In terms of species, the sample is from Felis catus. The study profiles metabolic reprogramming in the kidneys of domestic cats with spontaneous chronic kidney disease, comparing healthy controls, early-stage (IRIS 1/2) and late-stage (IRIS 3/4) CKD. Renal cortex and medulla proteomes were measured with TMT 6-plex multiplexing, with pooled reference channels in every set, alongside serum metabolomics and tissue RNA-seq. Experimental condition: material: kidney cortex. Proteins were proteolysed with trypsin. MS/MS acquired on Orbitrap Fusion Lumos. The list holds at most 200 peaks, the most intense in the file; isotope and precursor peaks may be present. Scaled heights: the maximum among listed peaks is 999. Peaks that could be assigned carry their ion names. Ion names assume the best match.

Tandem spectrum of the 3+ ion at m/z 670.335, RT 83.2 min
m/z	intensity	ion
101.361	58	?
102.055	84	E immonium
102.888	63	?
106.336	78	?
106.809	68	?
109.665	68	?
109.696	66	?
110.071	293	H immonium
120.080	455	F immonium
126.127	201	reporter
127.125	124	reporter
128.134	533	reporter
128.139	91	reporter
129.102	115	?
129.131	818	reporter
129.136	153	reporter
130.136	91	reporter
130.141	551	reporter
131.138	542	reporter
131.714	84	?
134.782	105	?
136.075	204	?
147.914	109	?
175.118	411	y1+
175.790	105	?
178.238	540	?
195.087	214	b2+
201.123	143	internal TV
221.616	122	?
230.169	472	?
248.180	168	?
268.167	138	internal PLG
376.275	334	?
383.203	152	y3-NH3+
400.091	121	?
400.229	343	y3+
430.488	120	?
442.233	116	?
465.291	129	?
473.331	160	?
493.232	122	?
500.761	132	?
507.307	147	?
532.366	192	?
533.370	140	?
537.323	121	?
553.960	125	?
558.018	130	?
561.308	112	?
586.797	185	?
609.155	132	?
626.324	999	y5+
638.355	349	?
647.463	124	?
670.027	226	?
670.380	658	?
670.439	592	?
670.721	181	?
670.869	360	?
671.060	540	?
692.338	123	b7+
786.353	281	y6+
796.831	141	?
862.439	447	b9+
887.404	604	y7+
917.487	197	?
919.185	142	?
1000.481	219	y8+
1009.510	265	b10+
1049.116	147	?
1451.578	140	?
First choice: GHPLGETVAFLTC[+57.0215]PEPQR
Confidence in the match: 0.99
Formula: C88H137N25O27S; Calculated monoisotopic mass: 2007.9836 Da; Explained intensity: 49%; Bond coverage: 9 of 17; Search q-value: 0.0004; Source protein: Fatty acid synthase (FASN, A0ABI7YDG3); Residues: 1505-1522; Taxon: Felis catus; Measured neutral mass: 2007.983 Da; Residues the ladder does not order: G1-H2, P3-T7, V8-A9, P14-E15, P16-Q17